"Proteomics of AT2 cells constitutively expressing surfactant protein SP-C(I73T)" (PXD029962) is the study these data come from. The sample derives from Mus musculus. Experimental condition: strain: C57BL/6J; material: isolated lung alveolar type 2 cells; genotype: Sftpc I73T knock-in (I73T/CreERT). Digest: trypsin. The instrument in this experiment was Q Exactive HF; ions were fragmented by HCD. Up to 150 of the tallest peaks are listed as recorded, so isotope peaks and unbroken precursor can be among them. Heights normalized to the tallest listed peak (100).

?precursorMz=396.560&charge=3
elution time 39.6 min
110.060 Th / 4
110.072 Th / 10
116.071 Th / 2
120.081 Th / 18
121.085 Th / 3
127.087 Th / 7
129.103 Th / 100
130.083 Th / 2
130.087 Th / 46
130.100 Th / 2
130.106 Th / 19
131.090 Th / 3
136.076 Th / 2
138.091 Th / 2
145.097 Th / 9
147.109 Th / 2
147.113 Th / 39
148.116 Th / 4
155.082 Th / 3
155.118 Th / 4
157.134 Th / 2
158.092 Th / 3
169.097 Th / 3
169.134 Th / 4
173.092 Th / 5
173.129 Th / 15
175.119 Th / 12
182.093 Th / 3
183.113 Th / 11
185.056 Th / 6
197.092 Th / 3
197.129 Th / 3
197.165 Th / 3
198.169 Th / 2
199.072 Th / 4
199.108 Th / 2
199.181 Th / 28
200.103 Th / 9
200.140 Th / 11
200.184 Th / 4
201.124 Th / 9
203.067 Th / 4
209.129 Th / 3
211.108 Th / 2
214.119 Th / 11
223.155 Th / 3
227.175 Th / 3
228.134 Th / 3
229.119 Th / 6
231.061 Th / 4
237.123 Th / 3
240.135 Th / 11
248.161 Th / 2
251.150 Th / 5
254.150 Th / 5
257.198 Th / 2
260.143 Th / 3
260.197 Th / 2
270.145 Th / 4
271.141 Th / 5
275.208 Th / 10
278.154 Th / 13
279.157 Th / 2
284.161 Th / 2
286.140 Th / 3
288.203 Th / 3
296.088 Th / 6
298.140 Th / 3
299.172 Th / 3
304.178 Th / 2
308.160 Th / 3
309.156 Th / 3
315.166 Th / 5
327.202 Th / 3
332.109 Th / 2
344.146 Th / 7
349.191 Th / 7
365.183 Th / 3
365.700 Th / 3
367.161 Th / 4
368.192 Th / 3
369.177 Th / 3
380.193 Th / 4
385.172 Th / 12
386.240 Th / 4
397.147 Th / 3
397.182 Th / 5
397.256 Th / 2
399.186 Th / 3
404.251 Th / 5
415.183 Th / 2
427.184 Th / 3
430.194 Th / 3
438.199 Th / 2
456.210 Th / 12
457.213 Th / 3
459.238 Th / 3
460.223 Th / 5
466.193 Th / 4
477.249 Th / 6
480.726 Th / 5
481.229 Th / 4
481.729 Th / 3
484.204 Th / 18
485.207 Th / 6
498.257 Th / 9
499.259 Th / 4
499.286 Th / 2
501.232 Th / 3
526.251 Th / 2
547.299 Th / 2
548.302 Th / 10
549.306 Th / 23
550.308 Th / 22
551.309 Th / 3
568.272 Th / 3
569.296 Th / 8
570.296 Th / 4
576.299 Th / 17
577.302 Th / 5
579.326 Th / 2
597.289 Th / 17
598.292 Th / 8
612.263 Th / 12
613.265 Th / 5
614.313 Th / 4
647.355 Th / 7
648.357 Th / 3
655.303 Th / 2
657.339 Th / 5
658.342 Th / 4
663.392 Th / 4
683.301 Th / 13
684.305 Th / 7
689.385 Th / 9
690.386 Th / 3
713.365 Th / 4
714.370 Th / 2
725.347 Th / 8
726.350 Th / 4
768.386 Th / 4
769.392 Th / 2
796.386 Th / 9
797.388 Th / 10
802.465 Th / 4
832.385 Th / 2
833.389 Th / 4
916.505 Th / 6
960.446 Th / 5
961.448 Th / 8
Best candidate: ATVNLLGDEKK 99%
Share of listed intensity explained: 30%
Backbone bonds with an ion: 9 of 10
Protein: Receptor expression-enhancing protein (Reep5, G3X8R0)
Organism: Mus musculus
Observed mass: 1186.658 Da
Order taken from the database: A1-T2
Fragment assignments: 147.11 y1 | 275.21 y2 | 404.25 y3 | 260.14 y4++ | 576.30 y5 | 689.39 y6 | 802.47 y7 | 916.51 y8 | 173.09 b2 | 499.29 b5 | 129.10 y1-H2O | 130.09 y1-NH3 | 257.20 y2-H2O | 386.24 y3-H2O | 155.08 b2-H2O | 254.15 b3-H2O | 368.19 b4-H2O | 369.18 b4-NH3 | 145.10 a2 | 286.14 LGD internal | 315.17 TVN internal | 327.20 VNL internal | 415.18 LGDE internal | 430.19 GDEK internal | 131.09 y1-NH3 13C | 148.12 y1 13C | 577.30 y5 13C | 690.39 y6 13C